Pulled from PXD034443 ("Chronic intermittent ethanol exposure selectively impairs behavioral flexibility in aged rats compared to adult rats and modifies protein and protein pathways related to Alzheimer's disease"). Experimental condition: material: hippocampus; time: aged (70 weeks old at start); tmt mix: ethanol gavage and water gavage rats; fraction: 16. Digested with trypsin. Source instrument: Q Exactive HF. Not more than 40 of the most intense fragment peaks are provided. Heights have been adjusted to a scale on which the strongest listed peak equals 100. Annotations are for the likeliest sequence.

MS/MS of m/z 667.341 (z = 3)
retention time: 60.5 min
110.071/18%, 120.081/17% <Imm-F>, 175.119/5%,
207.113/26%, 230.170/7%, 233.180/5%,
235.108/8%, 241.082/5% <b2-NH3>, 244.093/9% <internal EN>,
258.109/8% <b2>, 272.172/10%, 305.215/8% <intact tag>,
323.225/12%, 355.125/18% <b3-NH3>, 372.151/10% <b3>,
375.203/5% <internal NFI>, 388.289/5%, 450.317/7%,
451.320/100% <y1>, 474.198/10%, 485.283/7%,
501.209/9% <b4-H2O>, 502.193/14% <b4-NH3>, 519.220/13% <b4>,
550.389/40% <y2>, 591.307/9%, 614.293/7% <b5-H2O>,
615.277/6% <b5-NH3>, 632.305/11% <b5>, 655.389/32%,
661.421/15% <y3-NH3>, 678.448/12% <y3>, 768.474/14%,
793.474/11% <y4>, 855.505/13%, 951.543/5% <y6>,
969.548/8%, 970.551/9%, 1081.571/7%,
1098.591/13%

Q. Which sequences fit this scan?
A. QENFILGSC(cam)GTDQVK(tmtpro) (firm, 99%)